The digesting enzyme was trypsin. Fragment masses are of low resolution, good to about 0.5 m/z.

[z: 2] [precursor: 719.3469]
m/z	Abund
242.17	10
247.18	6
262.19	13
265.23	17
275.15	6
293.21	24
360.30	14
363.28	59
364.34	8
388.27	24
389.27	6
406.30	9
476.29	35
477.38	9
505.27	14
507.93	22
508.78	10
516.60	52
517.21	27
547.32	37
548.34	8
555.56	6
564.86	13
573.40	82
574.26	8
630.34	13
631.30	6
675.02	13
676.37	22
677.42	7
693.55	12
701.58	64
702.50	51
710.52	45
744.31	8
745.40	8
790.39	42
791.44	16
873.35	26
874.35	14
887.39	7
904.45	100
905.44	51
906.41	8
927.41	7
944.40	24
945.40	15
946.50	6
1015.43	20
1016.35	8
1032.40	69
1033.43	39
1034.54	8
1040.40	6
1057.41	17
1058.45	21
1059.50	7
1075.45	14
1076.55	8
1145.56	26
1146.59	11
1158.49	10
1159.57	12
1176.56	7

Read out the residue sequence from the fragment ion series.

Neutral mass 1436.679 Da (precursor m/z 719.3469, 2+).

y ions: C-terminus first, starting mass water plus a proton (19.018):
y2 262.19: +243.17 = a gap that could be D + K/Q, or E + N, or G + W, or R + S
y3 363.28: +101.09 = T
y4 476.29: +113.01 = L/I
y5 547.32: +71.03 = A
y6 676.37: +129.05 = E
y7 790.39: +114.02 = N
y8 904.45: +114.06 = N
y9 1032.40: +127.95 = K/Q
y10 1145.56: +113.16 = L/I
Delta mass, final y ion to intact peptide (MH+): 292.13 = a gap that could be E + Y

b series, N-terminal residue first, counted from a proton (1.007):
b2 293.21: +292.20 = a gap that could be E + Y
b3 406.30: +113.09 = L/I
b(n) 1075.45: +669.15 = residues left unassigned
b(n) 1176.56: +101.11 = T
Gap from the last b ion to MH+ - H2O: 243.12 = a gap that could be D + K/Q, or E + N, or G + W, or R + S

From these steps alone: {292.20}L(K/Q)NNEALT{243.17}. L is written for L/I.

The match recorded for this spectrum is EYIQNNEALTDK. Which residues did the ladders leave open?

Gap 292.20 -> EY (292.106)
Gap 243.17 -> DK (243.122)
Peptide mass: 1436.678 Da (calculated).

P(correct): 99%
Peaks accounted for: y2 = 262.19 | a2 = 265.23 | b2-H2O = 275.15 | b2 = 293.21 | y3 = 363.28 | y3 isotope = 364.34 | b3-H2O = 388.27 | b3-H2O isotope = 389.27 | b3 = 406.30 | y4 = 476.29 | y4 isotope = 477.38 | y9-H2O^2+ = 507.93 | y9^2+ = 516.60 | b4-NH3 = 517.21 | y5 = 547.32 | y5 isotope = 548.34 | y10^2+ = 573.40 | b5-H2O = 630.34 | y6 = 676.37 | y6 isotope = 677.42 | precursor-H2O^2+ = 710.52 | b6-H2O = 744.31 | y7 = 790.39 | y7 isotope = 791.44 | b7-H2O = 873.35 | y8-NH3 = 887.39 | y8 = 904.45 | y8 isotope = 905.44 | b8-H2O = 944.40 | y9-NH3 = 1015.43 | y9-NH3 isotope = 1016.35 | y9 = 1032.40 | y9 isotope = 1033.43 | b9-H2O = 1057.41 | b9-NH3 = 1058.45 | b9-NH3 isotope = 1059.50 | b9 = 1075.45 | b9 isotope = 1076.55 | y10 = 1145.56 | y10 isotope = 1146.59 | b10-H2O = 1158.49 | b10-NH3 = 1159.57 | b10 = 1176.56